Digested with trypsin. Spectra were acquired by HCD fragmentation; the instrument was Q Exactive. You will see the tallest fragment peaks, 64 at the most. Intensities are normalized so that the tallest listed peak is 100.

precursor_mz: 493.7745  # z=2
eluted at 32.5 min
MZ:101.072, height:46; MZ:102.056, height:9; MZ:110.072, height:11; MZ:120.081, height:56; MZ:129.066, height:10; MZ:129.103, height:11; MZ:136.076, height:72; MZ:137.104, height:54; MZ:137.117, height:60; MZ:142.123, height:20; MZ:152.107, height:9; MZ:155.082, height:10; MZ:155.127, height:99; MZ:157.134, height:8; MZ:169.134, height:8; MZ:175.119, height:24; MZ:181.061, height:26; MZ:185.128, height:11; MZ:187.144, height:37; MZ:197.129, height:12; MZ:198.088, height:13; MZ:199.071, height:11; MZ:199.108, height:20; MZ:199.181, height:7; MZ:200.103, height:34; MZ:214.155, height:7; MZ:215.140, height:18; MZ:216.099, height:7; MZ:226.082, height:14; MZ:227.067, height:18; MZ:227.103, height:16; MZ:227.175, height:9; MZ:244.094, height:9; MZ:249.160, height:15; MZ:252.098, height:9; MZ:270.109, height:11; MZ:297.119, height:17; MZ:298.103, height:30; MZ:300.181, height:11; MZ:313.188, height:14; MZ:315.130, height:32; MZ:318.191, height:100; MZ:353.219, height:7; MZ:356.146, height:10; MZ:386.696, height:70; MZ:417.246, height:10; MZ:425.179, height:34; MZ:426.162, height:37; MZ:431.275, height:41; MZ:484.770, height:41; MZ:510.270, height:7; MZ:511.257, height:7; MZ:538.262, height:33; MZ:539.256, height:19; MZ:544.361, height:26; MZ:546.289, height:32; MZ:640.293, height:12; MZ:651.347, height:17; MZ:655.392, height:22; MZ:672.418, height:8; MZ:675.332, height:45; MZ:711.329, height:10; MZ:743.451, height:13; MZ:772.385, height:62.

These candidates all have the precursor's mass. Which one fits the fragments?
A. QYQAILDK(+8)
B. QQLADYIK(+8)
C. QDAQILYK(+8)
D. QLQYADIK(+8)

The peptide is QDAQILYK(+8) (C).

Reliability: secure
Labelled peaks: 101.07: a1+, 136.08: imm(Y), 137.12: y1-H2O+, 155.13: y1+, 199.18: IL-CO internal, 200.10: AQ internal, 216.10: a2+, 226.08: b2-H2O+, 227.07: b2-NH3+, 227.18: IL internal, 244.09: b2+, 297.12: b3-H2O+, 298.10: b3-NH3+, 300.18: y2-H2O+, 313.19: AQI internal, 315.13: b3+, 318.19: y2+, 425.18: b4-H2O+, 426.16: b4-NH3+, 431.28: y3+, 484.77: p-H2O++, 538.26: b5-H2O+, 544.36: y4+, 651.35: b6-H2O+, 655.39: y5-NH3+, 672.42: y5+, 743.45: y6+